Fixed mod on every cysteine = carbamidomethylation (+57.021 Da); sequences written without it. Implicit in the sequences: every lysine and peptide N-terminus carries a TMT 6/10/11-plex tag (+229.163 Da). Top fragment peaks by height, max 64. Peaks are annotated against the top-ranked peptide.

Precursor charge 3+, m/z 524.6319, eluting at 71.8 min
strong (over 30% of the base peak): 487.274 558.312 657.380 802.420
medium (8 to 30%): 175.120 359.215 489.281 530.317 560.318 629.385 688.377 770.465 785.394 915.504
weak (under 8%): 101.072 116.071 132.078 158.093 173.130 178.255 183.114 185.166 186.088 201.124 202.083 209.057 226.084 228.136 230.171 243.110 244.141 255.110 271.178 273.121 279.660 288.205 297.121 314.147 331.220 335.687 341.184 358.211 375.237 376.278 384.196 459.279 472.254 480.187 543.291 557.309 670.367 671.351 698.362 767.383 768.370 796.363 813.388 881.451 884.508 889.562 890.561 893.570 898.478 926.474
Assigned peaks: 101.072 is imm. Q, 158.093 is y1-NH3+, 173.130 is internal-SL-CO, 175.120 is y1+, 183.114 is internal-SL-H2O, 186.088 is internal-AN, 201.124 is internal-SL, 202.083 is internal-NS, 228.136 is internal-IN, 230.171 is cleaved tag, 243.110 is internal-NQ, 255.110 is internal-ANS-H2O, 271.178 is y2-NH3+, 273.121 is internal-ANS, 288.205 is y2+, 314.147 is internal-NQA, 331.220 is a1+, 335.687 is y6-H2O++, 358.211 is y3-NH3+, 359.215 is b1+, 375.237 is y3+, 459.279 is a2+, 472.254 is y4-NH3+, 487.274 is b2+, 489.281 is y4+, 530.317 is a3+, 543.291 is y5-NH3+, 558.312 is b3+, 560.318 is y5+, 629.385 is a4+, 657.380 is b4+, 670.367 is y6-H2O+, 671.351 is y6-NH3+, 688.377 is y6+, 770.465 is b5+, 785.394 is y7-NH3+, 802.420 is y7+, 884.508 is b6+, 898.478 is y8-NH3+, 915.504 is y8+
Potential peptides:
1. EQAVINQANSLR | confident
Elemental formula: C63[13C]4H115N20[15N]O22
Calculated monoisotopic mass: 1570.8630 Da
Explained intensity: 89%
Bond coverage: 11 of 11
Order taken from the database: none

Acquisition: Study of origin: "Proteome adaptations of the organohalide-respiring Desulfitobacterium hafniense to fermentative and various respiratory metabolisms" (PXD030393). The origin of the sample is Desulfitobacterium hafniense DCB-2. The sample: strain: DCB-2; material: cells; extract: OFF-Gel peptide fraction; fraction: 08. Protein cleavage by trypsin. Instrument and fragmentation method: Orbitrap Fusion Lumos, HCD.